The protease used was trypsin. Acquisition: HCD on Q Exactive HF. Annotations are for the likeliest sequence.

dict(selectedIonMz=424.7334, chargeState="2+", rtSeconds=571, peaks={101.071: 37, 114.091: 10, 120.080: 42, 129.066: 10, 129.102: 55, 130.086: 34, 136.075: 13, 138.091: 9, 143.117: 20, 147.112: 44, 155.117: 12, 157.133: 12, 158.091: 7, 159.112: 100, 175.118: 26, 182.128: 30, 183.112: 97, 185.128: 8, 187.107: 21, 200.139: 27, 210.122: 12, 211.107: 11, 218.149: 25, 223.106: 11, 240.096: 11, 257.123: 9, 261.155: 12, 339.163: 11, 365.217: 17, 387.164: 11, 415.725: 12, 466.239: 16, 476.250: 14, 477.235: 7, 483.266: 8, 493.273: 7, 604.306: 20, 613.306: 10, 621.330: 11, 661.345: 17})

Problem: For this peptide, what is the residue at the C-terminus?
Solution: Lysine, K.

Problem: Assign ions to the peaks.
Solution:
147.112  y1
218.149  y2
365.217  y3
493.273  y4
621.330  y5
129.102  y1-18
130.086  y1-17
476.250  y4-17
604.306  y5-17
210.122  b2-18
211.107  b2-17
339.163  b3-17
466.239  b4-18
613.306  b5-18
101.071  a1
200.139  a2
415.725  prec-18^2
257.123  internal-QQ
120.080  Imm-F

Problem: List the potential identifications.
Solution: QVQQFAK
Probability: 99%

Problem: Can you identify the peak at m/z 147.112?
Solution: m/z 147.112 is assigned as y1, that is, the last residue (K), charge 1+.

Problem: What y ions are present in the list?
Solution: y1, y2, y3, y4 and y5.